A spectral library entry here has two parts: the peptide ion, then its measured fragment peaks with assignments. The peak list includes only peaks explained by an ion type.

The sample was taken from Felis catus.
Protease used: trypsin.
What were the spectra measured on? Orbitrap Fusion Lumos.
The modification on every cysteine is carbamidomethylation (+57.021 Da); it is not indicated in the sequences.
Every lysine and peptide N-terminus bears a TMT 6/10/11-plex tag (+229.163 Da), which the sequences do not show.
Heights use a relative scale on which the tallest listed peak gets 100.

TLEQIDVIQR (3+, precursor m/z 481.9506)
630.357,100 y5
701.404,79 b4
515.331,68 y4
230.170,49 tag ion
573.348,39 b3
102.055,35 Imm-E
444.302,26 b2
175.119,25 y1
331.218,25 b1
ID confidence: very high

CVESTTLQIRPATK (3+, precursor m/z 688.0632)
230.170,100 tag ion
645.413,100 y4
709.387,64 b10++
787.457,54 y12++
836.992,48 y13++
722.938,47 y11++
390.201,36 b1
907.438,28 b6
889.425,27 b6-H2O
806.387,24 b5
489.269,23 b2
392.748,20 y5-NH3++
376.276,18 y1
ID confidence: very high